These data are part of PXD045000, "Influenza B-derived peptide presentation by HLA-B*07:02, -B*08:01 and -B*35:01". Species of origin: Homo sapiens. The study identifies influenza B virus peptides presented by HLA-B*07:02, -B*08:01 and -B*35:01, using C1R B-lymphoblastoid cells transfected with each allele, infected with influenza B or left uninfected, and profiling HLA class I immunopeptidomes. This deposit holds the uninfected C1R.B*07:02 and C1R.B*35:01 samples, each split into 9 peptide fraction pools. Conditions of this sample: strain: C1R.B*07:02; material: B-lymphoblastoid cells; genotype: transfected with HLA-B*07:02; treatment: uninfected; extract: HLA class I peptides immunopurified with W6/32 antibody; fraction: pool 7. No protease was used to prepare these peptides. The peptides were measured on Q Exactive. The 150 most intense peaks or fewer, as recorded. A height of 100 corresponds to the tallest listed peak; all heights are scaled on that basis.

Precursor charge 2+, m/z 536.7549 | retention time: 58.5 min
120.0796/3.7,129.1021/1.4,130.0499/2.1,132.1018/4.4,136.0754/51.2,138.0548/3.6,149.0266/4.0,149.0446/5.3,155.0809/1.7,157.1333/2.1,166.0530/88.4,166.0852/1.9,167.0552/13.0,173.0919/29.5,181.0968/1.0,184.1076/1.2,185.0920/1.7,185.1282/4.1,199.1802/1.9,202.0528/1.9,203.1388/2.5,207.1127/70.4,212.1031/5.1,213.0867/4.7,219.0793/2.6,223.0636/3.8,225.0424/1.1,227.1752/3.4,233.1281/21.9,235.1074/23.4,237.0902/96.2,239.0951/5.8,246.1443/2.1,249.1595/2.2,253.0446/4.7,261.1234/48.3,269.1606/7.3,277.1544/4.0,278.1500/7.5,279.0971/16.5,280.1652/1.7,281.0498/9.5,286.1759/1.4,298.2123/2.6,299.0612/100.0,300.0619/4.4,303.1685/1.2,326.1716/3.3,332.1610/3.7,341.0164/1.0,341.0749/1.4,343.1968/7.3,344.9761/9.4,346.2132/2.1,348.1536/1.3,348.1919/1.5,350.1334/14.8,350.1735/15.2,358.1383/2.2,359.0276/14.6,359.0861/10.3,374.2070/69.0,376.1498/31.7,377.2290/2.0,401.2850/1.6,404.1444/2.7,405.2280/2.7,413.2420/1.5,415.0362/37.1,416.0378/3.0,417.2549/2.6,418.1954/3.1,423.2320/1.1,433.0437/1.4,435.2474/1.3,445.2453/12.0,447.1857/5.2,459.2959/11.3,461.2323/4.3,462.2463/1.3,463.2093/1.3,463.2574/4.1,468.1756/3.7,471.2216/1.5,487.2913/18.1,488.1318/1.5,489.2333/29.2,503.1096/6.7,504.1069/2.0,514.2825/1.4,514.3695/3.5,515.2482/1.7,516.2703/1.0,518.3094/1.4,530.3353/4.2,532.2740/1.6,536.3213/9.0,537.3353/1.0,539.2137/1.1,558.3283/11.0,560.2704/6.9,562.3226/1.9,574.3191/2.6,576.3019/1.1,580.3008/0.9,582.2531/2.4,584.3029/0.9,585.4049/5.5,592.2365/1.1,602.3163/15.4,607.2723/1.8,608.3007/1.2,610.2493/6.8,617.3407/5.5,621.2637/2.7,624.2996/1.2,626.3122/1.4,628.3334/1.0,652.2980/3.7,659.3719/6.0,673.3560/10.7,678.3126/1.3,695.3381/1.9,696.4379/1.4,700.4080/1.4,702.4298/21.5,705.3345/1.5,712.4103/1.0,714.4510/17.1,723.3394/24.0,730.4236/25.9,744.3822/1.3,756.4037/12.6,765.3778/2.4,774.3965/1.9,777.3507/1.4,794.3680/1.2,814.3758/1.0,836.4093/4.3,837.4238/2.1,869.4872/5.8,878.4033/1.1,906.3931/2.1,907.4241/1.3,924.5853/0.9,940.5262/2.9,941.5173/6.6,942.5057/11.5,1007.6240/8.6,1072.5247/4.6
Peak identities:
  136.0754 Imm-Y
  166.0530 y1
  167.0552 y1 iso1
  173.0919 y2-CH4SO
  207.1127 a2
  219.0793 y2-H2O
  235.1074 b2
  237.0902 y2
  286.1759 y3-CH4SO
  298.2123 internal-LIA
  332.1610 y3-H2O
  350.1334 b3
  350.1735 y3
  374.2070 internal-PYL
  376.1498 internal-YDP
  445.2453 y4-H2O
  447.1857 b4
  463.2574 y4
  487.2913 internal-PYLI
  489.2333 internal-DPYL
  539.2137 internal-YDPY
  558.3283 internal-PYLIA
  562.3226 y5-CH4SO
  582.2531 a5
  592.2365 b5-H2O
  610.2493 b5
  659.3719 y6-CH4SO
  695.3381 a6
  723.3394 b6
  774.3965 y7-CH4SO
  836.4093 b7
Peptide: AYDPYLIAM[+15.9949] (99%)
Modified residues: oxidation on M9
Formula: C50H73N9O15S
Mass error: +0.5 ppm
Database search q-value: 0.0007